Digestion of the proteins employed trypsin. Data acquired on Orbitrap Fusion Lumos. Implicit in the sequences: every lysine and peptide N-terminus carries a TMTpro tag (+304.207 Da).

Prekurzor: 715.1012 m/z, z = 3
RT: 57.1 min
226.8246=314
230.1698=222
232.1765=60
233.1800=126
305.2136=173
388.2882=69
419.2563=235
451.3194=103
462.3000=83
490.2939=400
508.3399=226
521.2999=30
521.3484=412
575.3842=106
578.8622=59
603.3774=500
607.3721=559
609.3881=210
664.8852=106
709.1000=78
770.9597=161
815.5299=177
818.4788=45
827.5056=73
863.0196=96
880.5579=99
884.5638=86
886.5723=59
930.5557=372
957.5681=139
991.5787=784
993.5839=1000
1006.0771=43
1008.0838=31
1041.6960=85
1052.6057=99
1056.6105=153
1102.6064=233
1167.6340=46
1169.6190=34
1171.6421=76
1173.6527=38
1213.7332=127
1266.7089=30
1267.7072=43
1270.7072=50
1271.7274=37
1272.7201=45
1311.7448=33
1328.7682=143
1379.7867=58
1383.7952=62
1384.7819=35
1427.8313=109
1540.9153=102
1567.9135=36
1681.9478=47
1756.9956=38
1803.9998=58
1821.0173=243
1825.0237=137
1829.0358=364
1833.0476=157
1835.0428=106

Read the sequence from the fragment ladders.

The precursor ion at m/z 715.1012 carries charge 3+, so its neutral mass is 2142.282 Da.

y ions in order from the C-terminus, measured from water plus a proton (19.018):
y1 451.3194: +432.3016 = K(+304.21)
y2 508.3399: +57.0205 = G
y3 609.3881: +101.0482 = T
y4 1041.6960: +432.3079 = K(+304.21)
y6 1213.7332: +172.0372 = a gap, perhaps D + G
y7 1328.7682: +115.0350 = D
y8 1427.8313: +99.0631 = V
y9 1540.9153: +113.0840 = L/I
Gap from the last y ion to MH+: 602.37 = an open gap

b ions: N-terminus first, starting mass one proton (1.007):
b1 419.2563: +418.2490 = N with the terminal +304.21
b2 490.2939: +71.0376 = A
b3 603.3774: +113.0835 = L/I
b5 815.5299: +212.1525 = a gap, perhaps L/I + V
b6 930.5557: +115.0258 = D
b8 1102.6064: +172.0507 = a gap, perhaps D + G

So far the sequence reads NALLVD{172.0507}KTGK, with masses in place of the unread parts. Each L may be isoleucine.

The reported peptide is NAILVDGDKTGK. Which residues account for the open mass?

Gap 172.0507 -> GD (172.048)
Its calculated mass is 2142.283 Da, and the precursor gives 2142.282.

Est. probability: 99%
Marked peaks: 305.2136 is whole tag | 419.2563 is b1+ | 451.3194 is y1+ | 462.3000 is a2+ | 490.2939 is b2+ | 508.3399 is y2+ | 521.3484 is y4++ | 575.3842 is a3+ | 578.8622 is y5++ | 603.3774 is b3+ | 607.3721 is y6++ | 609.3881 is y3+ | 664.8852 is y7++ | 709.1000 is precursor-H2O+++ | 770.9597 is y9++ | 815.5299 is b5+ | 818.4788 is b10++ | 827.5056 is y10++ | 863.0196 is y11++ | 930.5557 is b6+ | 1041.6960 is y4+ | 1102.6064 is b8+ | 1213.7332 is y6+ | 1311.7448 is y7-NH3+ | 1328.7682 is y7+ | 1427.8313 is y8+ | 1540.9153 is y9+